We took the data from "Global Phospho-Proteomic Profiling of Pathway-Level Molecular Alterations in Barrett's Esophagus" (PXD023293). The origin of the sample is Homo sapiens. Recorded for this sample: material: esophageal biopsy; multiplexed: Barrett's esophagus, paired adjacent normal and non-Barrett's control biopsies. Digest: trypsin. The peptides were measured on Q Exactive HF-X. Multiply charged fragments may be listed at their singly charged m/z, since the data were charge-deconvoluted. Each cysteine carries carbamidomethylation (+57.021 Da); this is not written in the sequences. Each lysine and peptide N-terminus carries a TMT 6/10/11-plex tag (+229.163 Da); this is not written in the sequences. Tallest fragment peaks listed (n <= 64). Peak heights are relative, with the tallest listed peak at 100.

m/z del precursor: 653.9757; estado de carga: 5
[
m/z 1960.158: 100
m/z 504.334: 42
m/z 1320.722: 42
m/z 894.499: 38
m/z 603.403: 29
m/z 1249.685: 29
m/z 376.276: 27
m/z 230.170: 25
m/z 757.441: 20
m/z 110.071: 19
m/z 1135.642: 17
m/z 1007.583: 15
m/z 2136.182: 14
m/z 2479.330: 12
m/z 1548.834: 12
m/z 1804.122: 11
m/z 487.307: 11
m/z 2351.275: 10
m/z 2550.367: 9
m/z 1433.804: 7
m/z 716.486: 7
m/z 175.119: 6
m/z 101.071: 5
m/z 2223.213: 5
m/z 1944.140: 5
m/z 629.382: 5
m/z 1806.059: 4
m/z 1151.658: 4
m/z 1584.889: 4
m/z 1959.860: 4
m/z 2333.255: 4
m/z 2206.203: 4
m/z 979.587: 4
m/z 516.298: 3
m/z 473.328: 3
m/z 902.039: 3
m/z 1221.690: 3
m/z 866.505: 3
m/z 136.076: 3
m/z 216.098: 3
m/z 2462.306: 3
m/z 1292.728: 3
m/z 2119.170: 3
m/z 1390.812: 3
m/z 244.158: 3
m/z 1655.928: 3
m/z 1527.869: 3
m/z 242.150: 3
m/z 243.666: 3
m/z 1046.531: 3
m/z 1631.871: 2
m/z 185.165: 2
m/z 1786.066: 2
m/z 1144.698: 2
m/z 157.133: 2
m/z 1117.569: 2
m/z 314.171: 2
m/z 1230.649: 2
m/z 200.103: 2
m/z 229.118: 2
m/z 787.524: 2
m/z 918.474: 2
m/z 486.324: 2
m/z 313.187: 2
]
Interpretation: QASIQHIQNAIDTEKSQQALVQK, very strong
Modified residues: only the fixed ones
Elemental formula: C133[13C]12H244N37[15N]3O44
Calculated monoisotopic mass: 3264.8399 Da
Precursor mass error: +0.7 ppm
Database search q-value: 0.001
Residues the ladder does not order: Q1-S3, T13-K15
Peak labels: 504.334 = y2+, 1320.722 = b10+, 894.499 = b6+, 603.403 = y3+, 1249.685 = b9+, 376.276 = y1+, 230.170 = cleaved tag, 757.441 = b5+, 110.071 = imm(H), 1135.642 = b8+, 1007.583 = b7+, 2136.182 = b15+, 2479.330 = b18+, 1548.834 = b12+, 487.307 = y2-NH3+, 2351.275 = b17+, 2550.367 = b19+, 1433.804 = b11+, 716.486 = y4+, 101.071 = imm(Q), 2223.213 = b16+, 629.382 = b4+, 2333.255 = b17-H2O+, 2206.203 = b16-NH3+, 979.587 = a7+, 516.298 = b3+, 1221.690 = a9+, 866.505 = a6+, 216.098 = internal-SQ, 2462.306 = b18-NH3+, 1292.728 = a10+, 2119.170 = b15-NH3+, 244.158 = y2-NH3++, 242.150 = internal-IQ, 1631.871 = b13-H2O+, 200.103 = internal-QA, 229.118 = internal-ID, 787.524 = y5+, 486.324 = y2-H2O+, 313.187 = internal-QAL